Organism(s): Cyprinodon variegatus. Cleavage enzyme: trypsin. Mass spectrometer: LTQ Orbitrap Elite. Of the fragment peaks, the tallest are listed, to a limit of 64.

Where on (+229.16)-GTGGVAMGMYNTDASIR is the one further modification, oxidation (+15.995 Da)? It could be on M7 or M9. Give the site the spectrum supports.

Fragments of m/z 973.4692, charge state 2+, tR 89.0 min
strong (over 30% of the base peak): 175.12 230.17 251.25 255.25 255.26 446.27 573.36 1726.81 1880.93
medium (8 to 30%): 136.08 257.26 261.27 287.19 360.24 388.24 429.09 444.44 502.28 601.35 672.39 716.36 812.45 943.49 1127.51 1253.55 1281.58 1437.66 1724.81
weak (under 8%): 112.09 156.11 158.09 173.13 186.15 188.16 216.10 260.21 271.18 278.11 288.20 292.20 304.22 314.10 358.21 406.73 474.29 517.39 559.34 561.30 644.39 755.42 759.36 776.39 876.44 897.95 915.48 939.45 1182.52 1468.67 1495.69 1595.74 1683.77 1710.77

The site is M7: (+229.16)-GTGGVAM(+15.99)GMYNTDASIR. When tested against b8 at 876.44 and y10 at 1127.51, the placement at M7 holds and the placement at M9 does not.

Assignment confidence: very strong, 99%
Matched peaks: imm(R-NH3) = 112.09; imm(Y) = 136.08; y1-NH3 = 158.09; y1 = 175.12; int(TGG) = 216.10; tag ion = 230.17; y2-NH3 = 271.18; b1 = 287.19; y2 = 288.20; y3-NH3 = 358.21; a2 = 360.24; b2 = 388.24; y4 = 446.27; a4 = 474.29; b4 = 502.28; y5 = 561.30; a5 = 573.36; b5 = 601.35; a6 = 644.39; b6 = 672.39; b7-CH4SO = 755.42; y7-NH3 = 759.36; y7 = 776.39; b8-CH4SO = 812.45; b8 = 876.44; y8 = 939.45; b9-CH4SO = 943.49; y10 = 1127.51; y12-CH4SO = 1281.58; y16-CH4SO = 1595.74